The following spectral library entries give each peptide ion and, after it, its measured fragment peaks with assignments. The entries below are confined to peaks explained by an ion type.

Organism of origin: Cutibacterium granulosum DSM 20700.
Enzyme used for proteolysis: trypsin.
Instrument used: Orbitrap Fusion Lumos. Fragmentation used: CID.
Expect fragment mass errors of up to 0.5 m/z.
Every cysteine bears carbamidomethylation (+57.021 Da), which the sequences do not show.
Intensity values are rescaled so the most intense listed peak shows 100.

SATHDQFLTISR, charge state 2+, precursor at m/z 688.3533
<peaks>
* 262.14=15 = y2
* 369.21=8 = a4
* 375.24=14 = y3
* 379.25=12 = b4-H2O
* 397.22=16 = b4
* 476.30=62 = y4
* 477.31=14 = y4 iso1
* 494.21=8 = b5-H2O
* 512.27=44 = b5
* 513.31=4 = b5 iso1
* 559.00=100 = y9^2
* 589.41=30 = y5
* 590.45=11 = y5 iso1
* 600.37=9 = y10-H2O^2
* 609.54=68 = y10^2
* 622.22=4 = b6-H2O
* 640.22=23 = b6
* 641.38=10 = b6 iso1
* 645.00=5 = y11^2
* 679.61=73 = precursor-H2O^2
* 736.52=38 = y6
* 737.48=10 = y6 iso1
* 769.47=3 = b7-H2O
* 787.41=28 = b7
* 788.33=4 = b7 iso1
* 847.51=4 = y7-NH3
* 864.55=59 = y7
* 865.48=24 = y7 iso1
* 882.43=6 = b8-H2O
* 900.45=34 = b8
* 901.45=8 = b8 iso1
* 979.59=92 = y8
* 980.62=35 = y8 iso1
* 983.54=8 = b9-H2O
* 1001.48=6 = b9
* 1002.46=4 = b9 iso1
* 1096.57=9 = b10-H2O
* 1114.63=12 = b10
* 1115.54=4 = b10 iso1
* 1116.66=16 = y9
* 1117.72=11 = y9 iso1
* 1201.78=4 = b11
* 1217.53=4 = y10
</peaks>
How sure: confident, 99%